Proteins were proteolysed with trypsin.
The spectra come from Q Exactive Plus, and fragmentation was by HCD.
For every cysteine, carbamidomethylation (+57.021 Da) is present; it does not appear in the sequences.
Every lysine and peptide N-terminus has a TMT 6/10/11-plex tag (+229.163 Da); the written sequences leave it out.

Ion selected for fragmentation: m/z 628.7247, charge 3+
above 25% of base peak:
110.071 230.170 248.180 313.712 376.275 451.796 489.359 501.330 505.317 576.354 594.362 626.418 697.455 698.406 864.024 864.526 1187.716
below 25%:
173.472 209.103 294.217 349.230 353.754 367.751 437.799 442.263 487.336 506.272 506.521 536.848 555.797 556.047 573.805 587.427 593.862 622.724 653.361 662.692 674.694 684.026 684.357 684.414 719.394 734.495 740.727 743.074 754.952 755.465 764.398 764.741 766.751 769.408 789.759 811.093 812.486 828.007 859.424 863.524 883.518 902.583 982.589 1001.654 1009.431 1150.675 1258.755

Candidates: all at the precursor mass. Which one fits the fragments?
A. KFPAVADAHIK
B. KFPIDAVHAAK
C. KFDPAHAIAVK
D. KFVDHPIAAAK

Answer: A
b and y ions matched in the spectrum: 25 for A, 7 for B, 7 for C and 7 for D.

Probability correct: 0.99
Fragment annotation: 110.071 imm. H; 209.103 int AH; 230.170 tag ion; 294.217 b1²⁺; 313.712 y3²⁺; 349.230 y4²⁺; 367.751 b2²⁺; 376.275 y1; 442.263 y6²⁺; 451.796 b4²⁺; 489.359 y2; 501.330 b5²⁺; 536.848 b6²⁺; 587.427 b1; 594.362 b7²⁺; 622.724 parent-H2O³⁺; 626.418 y3; 697.455 y4; 698.406 b9²⁺; 734.495 b2; 754.952 b10²⁺; 812.486 y5; 883.518 y6; 902.583 b4; 982.589 y7; 1001.654 b5; 1150.675 y9; 1187.716 b7; 1258.755 b8